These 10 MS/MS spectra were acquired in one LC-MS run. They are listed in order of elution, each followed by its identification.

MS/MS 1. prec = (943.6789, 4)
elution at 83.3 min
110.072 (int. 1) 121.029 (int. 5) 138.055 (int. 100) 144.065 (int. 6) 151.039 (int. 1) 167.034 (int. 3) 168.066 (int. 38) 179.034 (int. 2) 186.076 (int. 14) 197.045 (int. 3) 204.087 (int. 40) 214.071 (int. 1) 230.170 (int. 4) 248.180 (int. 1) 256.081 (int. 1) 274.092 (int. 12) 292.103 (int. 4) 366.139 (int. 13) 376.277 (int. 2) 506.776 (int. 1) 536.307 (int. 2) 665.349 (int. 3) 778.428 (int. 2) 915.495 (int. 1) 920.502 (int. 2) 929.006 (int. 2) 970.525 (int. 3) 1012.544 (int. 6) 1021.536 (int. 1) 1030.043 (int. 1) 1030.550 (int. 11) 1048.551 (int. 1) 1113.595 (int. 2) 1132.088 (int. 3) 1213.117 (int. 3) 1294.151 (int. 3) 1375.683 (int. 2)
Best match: (+229.16)-N(+1913.68)LTWTPHIEC(+57.02)K(+229.16) via the M+1 peak
ID confidence: strong
Peaks accounted for: 110.07 [immonium H], 138.06 [ox HexNAc fragment], 144.07 [ox HexNAc fragment], 168.07 [ox HexNAc-2H2O], 186.08 [ox HexNAc-H2O], 204.09 [ox HexNAc], 230.17 [cleaved tag], 274.09 [ox NeuAc-H2O], 292.10 [ox NeuAc], 366.14 [ox HexHexNAc], 376.28 [y1], 506.78 [y6^2], 536.31 [y2], 665.35 [y3], 778.43 [y4], 915.50 [y5], 929.01 [Y0^2], 1012.54 [y6], 1030.55 [Y1^2], 1113.60 [y7], 1132.09 [Y2^2], 1213.12 [Y3^2], 1294.15 [Y4^2]

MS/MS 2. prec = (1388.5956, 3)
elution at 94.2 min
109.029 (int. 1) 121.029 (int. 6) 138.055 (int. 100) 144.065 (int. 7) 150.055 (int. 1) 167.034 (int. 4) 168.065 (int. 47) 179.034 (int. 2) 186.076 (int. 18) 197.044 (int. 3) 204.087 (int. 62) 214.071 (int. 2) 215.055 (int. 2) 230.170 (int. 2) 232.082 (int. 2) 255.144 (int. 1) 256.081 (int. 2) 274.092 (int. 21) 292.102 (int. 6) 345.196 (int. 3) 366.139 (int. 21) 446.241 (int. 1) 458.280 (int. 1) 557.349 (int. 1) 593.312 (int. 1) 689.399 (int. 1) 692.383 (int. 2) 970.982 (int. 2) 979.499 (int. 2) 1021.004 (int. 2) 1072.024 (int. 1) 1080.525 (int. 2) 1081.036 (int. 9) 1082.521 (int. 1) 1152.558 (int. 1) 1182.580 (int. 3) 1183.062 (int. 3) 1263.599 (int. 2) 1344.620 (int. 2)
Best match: (+229.16)-DTFVN(+2204.77)ASQSLYGSSPR via the M+1 peak
ID confidence: strong
Peaks accounted for: 138.06 [ox HexNAc fragment], 144.07 [ox HexNAc fragment], 168.07 [ox HexNAc-2H2O], 186.08 [ox HexNAc-H2O], 204.09 [ox HexNAc], 230.17 [cleaved tag], 255.14 [y2-17], 274.09 [ox NeuAc-H2O], 292.10 [ox NeuAc], 345.20 [b1], 366.14 [ox HexHexNAc], 446.24 [b2], 593.31 [b3], 692.38 [b4], 979.50 [Y0^2], 1081.04 [Y1^2], 1152.56 [y11], 1182.58 [Y2^2], 1263.60 [Y3^2], 1344.62 [Y4^2]

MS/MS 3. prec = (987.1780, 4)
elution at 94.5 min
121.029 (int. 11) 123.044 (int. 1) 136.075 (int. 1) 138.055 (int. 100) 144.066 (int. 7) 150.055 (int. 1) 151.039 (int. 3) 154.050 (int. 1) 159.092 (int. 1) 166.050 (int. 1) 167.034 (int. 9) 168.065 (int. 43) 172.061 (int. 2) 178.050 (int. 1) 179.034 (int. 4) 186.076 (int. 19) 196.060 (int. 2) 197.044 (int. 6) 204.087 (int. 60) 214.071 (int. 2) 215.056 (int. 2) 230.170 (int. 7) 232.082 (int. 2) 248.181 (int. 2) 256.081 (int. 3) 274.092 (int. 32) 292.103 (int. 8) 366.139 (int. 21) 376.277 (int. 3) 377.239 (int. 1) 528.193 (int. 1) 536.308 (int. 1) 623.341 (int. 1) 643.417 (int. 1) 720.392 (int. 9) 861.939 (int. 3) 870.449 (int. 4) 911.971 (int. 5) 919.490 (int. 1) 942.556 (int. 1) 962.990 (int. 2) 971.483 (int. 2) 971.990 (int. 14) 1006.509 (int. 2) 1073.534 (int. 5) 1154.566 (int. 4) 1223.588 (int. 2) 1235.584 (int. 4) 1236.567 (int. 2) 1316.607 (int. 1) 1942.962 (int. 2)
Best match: (+229.16)-FGN(+2204.77)WSAQPSC(+57.02)K(+229.16) via the M+1 peak
ID confidence: strong
Peaks accounted for: 138.06 [ox HexNAc fragment], 144.07 [ox HexNAc fragment], 159.09 [immonium W], 168.07 [ox HexNAc-2H2O], 186.08 [ox HexNAc-H2O], 204.09 [ox HexNAc], 230.17 [cleaved tag], 274.09 [ox NeuAc-H2O], 292.10 [ox NeuAc], 366.14 [ox HexHexNAc], 376.28 [y1], 377.24 [b1], 528.19 [ox Hex2HexNAc], 536.31 [y2], 623.34 [y3], 720.39 [y4], 870.45 [Y0^2], 919.49 [y6], 971.99 [Y1^2], 1073.53 [Y2^2], 1154.57 [Y3^2], 1235.58 [Y4^2], 1316.61 [Y5^2], 1942.96 [Y1]

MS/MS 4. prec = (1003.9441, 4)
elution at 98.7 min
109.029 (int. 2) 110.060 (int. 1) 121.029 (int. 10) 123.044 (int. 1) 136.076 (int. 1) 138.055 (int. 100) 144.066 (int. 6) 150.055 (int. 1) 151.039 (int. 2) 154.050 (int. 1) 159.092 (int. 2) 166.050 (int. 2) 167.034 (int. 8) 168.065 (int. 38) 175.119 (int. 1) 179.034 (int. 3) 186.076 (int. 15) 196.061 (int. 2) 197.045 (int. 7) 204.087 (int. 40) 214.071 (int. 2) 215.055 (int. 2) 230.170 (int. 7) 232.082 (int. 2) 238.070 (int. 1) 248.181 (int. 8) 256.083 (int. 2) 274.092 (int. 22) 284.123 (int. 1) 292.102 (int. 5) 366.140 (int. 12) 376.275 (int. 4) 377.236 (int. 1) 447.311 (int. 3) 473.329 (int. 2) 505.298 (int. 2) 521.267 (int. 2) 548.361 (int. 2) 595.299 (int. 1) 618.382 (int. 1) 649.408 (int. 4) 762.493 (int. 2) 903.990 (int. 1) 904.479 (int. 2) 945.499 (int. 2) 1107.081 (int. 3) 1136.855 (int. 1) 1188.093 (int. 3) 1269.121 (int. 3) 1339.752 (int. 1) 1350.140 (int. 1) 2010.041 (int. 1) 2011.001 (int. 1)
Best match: (+229.16)-FQIHIN(+2204.77)ISYTGER via the M+1 peak
ID confidence: strong
Peaks accounted for: 136.08 [immonium Y], 138.06 [ox HexNAc fragment], 144.07 [ox HexNAc fragment], 168.07 [ox HexNAc-2H2O], 175.12 [y1], 186.08 [ox HexNAc-H2O], 204.09 [ox HexNAc], 230.17 [cleaved tag], 274.09 [ox NeuAc-H2O], 292.10 [ox NeuAc], 366.14 [ox HexHexNAc], 377.24 [b1], 505.30 [b2], 595.30 [y10^2], 618.38 [b3], 903.99 [Y0^2], 1107.08 [Y2^2], 1188.09 [Y3^2], 1269.12 [Y4^2], 1350.14 [Y5^2], 2010.04 [Y1]

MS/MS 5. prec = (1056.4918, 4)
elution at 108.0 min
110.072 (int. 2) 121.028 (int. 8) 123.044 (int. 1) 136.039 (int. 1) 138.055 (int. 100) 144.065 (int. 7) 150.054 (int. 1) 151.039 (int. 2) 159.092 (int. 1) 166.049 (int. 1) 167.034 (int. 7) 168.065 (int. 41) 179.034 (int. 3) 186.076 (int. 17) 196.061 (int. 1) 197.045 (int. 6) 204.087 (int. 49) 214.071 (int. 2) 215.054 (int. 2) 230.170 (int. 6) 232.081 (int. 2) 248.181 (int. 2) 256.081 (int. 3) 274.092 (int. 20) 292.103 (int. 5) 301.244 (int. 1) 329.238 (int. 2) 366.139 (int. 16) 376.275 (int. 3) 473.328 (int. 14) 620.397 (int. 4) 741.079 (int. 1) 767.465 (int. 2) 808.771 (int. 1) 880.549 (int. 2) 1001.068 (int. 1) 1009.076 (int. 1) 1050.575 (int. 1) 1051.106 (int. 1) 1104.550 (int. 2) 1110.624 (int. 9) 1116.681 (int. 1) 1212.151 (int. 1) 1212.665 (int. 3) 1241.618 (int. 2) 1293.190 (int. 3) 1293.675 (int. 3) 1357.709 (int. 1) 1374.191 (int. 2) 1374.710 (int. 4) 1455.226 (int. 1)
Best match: (+229.16)-VN(+2204.77)LTEDHVLFFPK(+229.16) via the M+1 peak
ID confidence: strong
Peaks accounted for: 110.07 [immonium H], 138.06 [ox HexNAc fragment], 144.07 [ox HexNAc fragment], 168.07 [ox HexNAc-2H2O], 186.08 [ox HexNAc-H2O], 204.09 [ox HexNAc], 230.17 [cleaved tag], 274.09 [ox NeuAc-H2O], 292.10 [ox NeuAc], 301.24 [a1], 329.24 [b1], 366.14 [ox HexHexNAc], 376.28 [y1], 473.33 [y2], 620.40 [y3], 767.47 [y4], 880.55 [y5], 1009.08 [Y0^2], 1110.62 [Y1^2], 1116.68 [y7], 1212.15 [Y2^2], 1293.19 [Y3^2], 1455.23 [Y5^2]

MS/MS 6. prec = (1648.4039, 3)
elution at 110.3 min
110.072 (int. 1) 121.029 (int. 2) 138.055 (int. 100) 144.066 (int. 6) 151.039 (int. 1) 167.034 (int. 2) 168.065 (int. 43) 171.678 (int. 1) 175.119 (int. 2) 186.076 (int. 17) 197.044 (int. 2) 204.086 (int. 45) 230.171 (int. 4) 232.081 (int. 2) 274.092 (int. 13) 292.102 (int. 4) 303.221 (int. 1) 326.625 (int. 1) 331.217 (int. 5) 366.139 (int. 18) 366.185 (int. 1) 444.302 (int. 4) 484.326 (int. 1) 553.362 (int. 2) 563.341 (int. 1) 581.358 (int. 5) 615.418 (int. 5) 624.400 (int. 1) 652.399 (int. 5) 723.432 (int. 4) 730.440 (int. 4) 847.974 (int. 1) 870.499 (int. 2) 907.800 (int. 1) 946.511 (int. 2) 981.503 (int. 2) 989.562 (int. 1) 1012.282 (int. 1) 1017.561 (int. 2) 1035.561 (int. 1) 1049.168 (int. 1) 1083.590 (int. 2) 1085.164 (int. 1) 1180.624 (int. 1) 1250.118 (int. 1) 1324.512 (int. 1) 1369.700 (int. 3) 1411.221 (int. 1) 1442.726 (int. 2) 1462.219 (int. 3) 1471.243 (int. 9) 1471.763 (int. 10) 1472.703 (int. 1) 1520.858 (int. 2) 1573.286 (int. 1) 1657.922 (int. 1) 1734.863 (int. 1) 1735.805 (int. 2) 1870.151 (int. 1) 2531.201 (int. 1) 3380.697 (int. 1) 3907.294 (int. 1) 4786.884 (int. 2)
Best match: (+229.16)-TIHAAFFYFDVN(+2204.77)HTDDTILLR
ID confidence: strong
Peaks accounted for: 110.07 [immonium H], 138.06 [ox HexNAc fragment], 144.07 [ox HexNAc fragment], 168.07 [ox HexNAc-2H2O], 175.12 [y1], 186.08 [ox HexNAc-H2O], 204.09 [ox HexNAc], 230.17 [cleaved tag], 274.09 [ox NeuAc-H2O], 292.10 [ox NeuAc], 303.22 [a1], 331.22 [b1], 366.14 [ox HexHexNAc], 444.30 [b2], 553.36 [a3], 563.34 [b3-18], 581.36 [b3], 615.42 [y5], 624.40 [a4], 652.40 [b4], 723.43 [b5], 730.44 [y6], 870.50 [b6], 946.51 [y8], 1017.56 [b7], 1083.59 [y9], 1180.62 [b8], 1369.70 [Y0^2], 1442.73 [b10], 1471.24 [Y1^2], 1734.86 [Y4^2]

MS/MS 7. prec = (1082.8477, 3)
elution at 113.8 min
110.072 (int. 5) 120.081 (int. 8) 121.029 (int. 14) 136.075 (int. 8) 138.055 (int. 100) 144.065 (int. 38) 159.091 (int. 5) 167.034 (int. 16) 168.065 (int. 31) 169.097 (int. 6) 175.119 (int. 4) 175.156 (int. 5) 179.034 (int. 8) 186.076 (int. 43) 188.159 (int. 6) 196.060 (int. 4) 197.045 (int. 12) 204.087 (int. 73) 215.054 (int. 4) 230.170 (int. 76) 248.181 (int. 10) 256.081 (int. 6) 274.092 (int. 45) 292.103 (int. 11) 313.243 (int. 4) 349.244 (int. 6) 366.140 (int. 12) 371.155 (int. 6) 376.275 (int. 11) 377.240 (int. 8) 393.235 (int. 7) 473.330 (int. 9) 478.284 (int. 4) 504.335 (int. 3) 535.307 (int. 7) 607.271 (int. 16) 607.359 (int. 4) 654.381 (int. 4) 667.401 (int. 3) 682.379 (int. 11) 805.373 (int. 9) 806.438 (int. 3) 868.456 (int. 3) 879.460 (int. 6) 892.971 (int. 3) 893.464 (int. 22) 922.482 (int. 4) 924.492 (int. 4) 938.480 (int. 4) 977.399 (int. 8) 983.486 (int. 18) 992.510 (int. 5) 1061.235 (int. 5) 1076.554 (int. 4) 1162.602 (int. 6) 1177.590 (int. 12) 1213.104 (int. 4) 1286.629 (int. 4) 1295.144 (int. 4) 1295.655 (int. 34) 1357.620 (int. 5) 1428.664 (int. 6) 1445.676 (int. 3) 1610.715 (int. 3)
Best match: (+229.16)-FTGFWDSASEAK(+229.16)PTPASDAF plus O-linked sugar of composition HexNAc1Hex1NeuAc1 (+656.228 Da), site not determined
ID confidence: strong
Peaks accounted for: 120.08 [immonium F], 138.06 [ox HexNAc fragment], 144.07 [ox HexNAc fragment], 159.09 [immonium W], 168.07 [ox HexNAc-2H2O], 169.10 [internal PA], 186.08 [ox HexNAc-H2O], 204.09 [ox HexNAc], 230.17 [cleaved tag], 274.09 [ox NeuAc-H2O], 292.10 [ox NeuAc], 349.24 [a1], 366.14 [ox HexHexNAc], 371.16 [internal PASD], 377.24 [b1], 478.28 [b2], 535.31 [b3], 607.27 [y6], 654.38 [a4], 682.38 [b4], 805.37 [y8], 868.46 [b5], 893.46 [b12^2], 983.49 [b6], 992.51 [b14^2], 1076.55 [b16^2], 1177.59 [b18^2], 1213.10 [b19^2], 1295.66 [Y0^2], 1357.62 [b10], 1428.66 [b11]

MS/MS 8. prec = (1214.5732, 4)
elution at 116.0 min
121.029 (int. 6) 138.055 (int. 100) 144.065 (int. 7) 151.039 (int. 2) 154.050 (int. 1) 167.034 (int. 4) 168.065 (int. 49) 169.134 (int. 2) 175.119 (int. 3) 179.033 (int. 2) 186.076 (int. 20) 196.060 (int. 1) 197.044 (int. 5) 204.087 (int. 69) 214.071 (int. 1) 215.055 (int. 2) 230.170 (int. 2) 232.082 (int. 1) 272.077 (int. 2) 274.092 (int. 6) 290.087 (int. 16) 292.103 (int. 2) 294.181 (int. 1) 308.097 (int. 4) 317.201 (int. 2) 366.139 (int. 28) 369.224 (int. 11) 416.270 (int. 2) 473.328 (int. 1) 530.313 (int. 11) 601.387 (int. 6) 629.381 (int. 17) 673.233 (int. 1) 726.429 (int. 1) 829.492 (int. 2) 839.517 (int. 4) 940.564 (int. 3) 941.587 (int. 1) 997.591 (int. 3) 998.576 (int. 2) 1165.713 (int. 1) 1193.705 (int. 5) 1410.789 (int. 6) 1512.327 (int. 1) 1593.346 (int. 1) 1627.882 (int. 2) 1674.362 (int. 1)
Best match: (+229.16)-SVNVPITGPVPTSPNVTVFIPPR, glycosylated (about 2238 Da of glycan, composition uncertain)
ID confidence: strong
Peaks accounted for: 138.06 [ox HexNAc fragment], 144.07 [ox HexNAc fragment], 168.07 [ox HexNAc-2H2O], 175.12 [y1], 186.08 [ox HexNAc-H2O], 204.09 [ox HexNAc], 230.17 [cleaved tag], 274.09 [ox NeuAc-H2O], 292.10 [ox NeuAc], 294.18 [internal PVP], 317.20 [b1], 366.14 [ox HexHexNAc], 369.22 [y3], 416.27 [b2], 530.31 [b3], 601.39 [a4], 629.38 [b4], 726.43 [b5], 829.49 [y7], 839.52 [b6], 940.56 [b7], 997.59 [b8], 1165.71 [a10], 1193.71 [b10], 1410.79 [Y1^2], 1512.33 [Y2^2], 1593.35 [Y3^2]

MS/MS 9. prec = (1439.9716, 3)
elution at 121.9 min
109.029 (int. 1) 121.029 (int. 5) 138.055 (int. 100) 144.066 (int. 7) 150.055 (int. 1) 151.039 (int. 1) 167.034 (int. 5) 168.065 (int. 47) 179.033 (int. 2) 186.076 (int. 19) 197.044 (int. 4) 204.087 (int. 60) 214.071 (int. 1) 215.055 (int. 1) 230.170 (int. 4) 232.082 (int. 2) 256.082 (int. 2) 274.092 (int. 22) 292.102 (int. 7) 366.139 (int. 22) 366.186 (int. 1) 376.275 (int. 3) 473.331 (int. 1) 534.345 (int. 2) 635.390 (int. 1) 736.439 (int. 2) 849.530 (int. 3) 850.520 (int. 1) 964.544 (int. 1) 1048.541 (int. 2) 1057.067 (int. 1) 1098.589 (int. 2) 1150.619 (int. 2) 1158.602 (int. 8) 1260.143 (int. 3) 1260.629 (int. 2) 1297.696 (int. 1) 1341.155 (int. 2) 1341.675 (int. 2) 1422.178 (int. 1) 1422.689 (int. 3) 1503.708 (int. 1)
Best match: (+229.16)-GN(+2204.77)QTWFWDLTTGTK(+229.16)
ID confidence: strong
Peaks accounted for: 138.06 [ox HexNAc fragment], 144.07 [ox HexNAc fragment], 168.07 [ox HexNAc-2H2O], 186.08 [ox HexNAc-H2O], 204.09 [ox HexNAc], 230.17 [cleaved tag], 274.09 [ox NeuAc-H2O], 292.10 [ox NeuAc], 366.14 [ox HexHexNAc], 376.28 [y1], 534.35 [y3], 635.39 [y4], 736.44 [y5], 849.53 [y6], 964.54 [y7], 1057.07 [Y0^2], 1150.62 [y8], 1158.60 [Y1^2], 1260.14 [Y2^2], 1297.70 [y9], 1341.16 [Y3^2], 1422.18 [Y4^2], 1422.69 [Y4^2+i]

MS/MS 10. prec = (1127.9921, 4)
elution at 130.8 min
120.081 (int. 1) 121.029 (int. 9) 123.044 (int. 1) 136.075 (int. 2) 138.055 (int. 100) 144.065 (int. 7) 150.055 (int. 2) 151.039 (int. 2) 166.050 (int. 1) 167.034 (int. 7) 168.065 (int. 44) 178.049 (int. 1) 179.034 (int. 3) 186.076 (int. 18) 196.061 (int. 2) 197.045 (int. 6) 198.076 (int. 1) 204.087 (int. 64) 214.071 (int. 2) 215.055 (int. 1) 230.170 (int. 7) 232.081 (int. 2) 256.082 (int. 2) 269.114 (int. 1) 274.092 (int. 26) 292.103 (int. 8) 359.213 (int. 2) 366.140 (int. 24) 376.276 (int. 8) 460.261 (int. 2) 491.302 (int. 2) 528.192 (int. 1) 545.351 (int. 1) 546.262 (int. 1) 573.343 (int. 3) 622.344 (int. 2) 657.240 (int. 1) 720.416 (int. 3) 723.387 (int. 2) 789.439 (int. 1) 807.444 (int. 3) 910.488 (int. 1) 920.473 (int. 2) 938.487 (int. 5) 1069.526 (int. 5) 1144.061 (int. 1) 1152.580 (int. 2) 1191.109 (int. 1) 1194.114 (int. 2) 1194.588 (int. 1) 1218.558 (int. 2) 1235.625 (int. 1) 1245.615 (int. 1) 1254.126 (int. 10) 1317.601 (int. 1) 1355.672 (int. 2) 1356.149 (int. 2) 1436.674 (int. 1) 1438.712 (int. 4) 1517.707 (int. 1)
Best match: (+229.16)-ETLFSMMPGLN(+2204.77)MTMDK(+229.16)
ID confidence: strong
Peaks accounted for: 120.08 [immonium F], 138.06 [ox HexNAc fragment], 144.07 [ox HexNAc fragment], 168.07 [ox HexNAc-2H2O], 186.08 [ox HexNAc-H2O], 204.09 [ox HexNAc], 230.17 [cleaved tag], 274.09 [ox NeuAc-H2O], 292.10 [ox NeuAc], 359.21 [b1], 366.14 [ox HexHexNAc], 376.28 [y1], 460.26 [b2], 491.30 [y2], 528.19 [ox Hex2HexNAc], 545.35 [a3], 573.34 [b3], 622.34 [y3], 657.24 [ox HexHexNAcNeuAc], 720.42 [b4], 723.39 [y4], 789.44 [b5-18], 807.44 [b5], 910.49 [a6], 920.47 [b6-18], 938.49 [b6], 1069.53 [b7], 1152.58 [Y0^2], 1235.63 [y9], 1254.13 [Y1^2], 1355.67 [Y2^2], 1436.67 [Y3^2], 1517.71 [Y4^2]

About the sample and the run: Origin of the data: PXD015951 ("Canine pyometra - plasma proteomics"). The sample was obtained from Canis lupus familiaris. Sample details: material: blood plasma. Peptides were produced with trypsin as the protease. Recorded on Q Exactive Plus.